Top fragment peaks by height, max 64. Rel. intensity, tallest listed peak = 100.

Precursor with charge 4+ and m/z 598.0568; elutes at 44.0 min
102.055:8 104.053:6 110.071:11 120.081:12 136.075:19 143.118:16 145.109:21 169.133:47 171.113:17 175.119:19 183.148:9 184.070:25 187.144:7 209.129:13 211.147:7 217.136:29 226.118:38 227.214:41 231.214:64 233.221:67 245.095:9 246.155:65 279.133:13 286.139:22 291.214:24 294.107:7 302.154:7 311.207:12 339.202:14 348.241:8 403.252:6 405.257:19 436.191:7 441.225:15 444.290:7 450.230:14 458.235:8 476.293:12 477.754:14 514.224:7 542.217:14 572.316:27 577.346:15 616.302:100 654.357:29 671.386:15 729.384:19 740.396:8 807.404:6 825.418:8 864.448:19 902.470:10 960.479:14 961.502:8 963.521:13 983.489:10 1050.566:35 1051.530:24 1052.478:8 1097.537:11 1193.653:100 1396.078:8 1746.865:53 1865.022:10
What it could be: {"IMGLDLPSGGHLTHGYYTAGGK[iTRAQ4plex]": "98%"}
PTMs: an iTRAQ 4-plex tag on K22; Formula: C104[13C]3H165N28[15N]O31S; Precursor mass error: -1.5 ppm; Matched intensity: 20%; Bonds covered: 11 of 21; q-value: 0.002; Neutral mass: 2388.198 Da
Fragment matches: 104.053 is immonium M, 110.071 is immonium H, 136.075 is immonium Y, 145.109 is intact tag, 217.136 is a2, 291.214 is y1, 302.154 is b3, 348.241 is y2, 405.257 is y3, 476.293 is y4, 577.346 is y5, 740.396 is b7, 825.418 is b16^2, 960.479 is y8, 1097.537 is y9, 1746.865 is y16

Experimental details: Species listed for the study: Triticum aestivum and Triticum turgidum subsp. durum. Sample conditions: material: wholemeal flour (grain); extract: total extractable protein (50% 1-propanol, Tris-HCl, DTT), tryptic peptides; itraq mix: control cultivar (114, 116) and ATI-silenced line (115, 117). Proteolytic enzyme: trypsin. Acquisition was done on Q Exactive HF.